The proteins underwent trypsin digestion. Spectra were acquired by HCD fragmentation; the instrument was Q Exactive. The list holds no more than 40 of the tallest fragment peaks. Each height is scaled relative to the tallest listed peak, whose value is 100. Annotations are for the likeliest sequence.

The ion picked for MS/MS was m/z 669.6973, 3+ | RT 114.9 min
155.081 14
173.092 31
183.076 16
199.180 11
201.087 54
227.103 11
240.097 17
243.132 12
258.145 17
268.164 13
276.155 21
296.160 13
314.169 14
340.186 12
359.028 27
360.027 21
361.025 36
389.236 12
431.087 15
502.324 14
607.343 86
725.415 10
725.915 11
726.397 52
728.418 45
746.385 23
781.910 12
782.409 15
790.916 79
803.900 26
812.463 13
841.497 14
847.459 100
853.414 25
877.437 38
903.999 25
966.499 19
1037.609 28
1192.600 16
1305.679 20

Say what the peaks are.
276.16 = y2 +EK, 389.24 = y3 +I, 502.32 = y4 +L, 728.42 = y6 +PE, 841.50 = y7 +I, 726.40 = y12 2+, 790.92 = y13 2+ +E, 847.46 = y14 2+ +L, 904.00 = y15 2+ +I, 201.09 = b2 +EA, 314.17 = b3 +I, 258.15 = y2-H2O, 781.91 = y13-H2O 2+, 782.41 = y13-NH3 2+, 183.08 = b2-H2O, 296.16 = b3-H2O, 173.09 = a2, 227.10 = internal PE, 243.13 = internal LE, 340.19 = internal IPE

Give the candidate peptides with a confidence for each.
1) EAILENRPQDIPELIEK (confident)

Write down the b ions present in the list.
b2 and b3.

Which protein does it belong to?
Twitching mobility protein (pilU, O67906), residues 295 to 311.

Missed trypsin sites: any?
None were missed.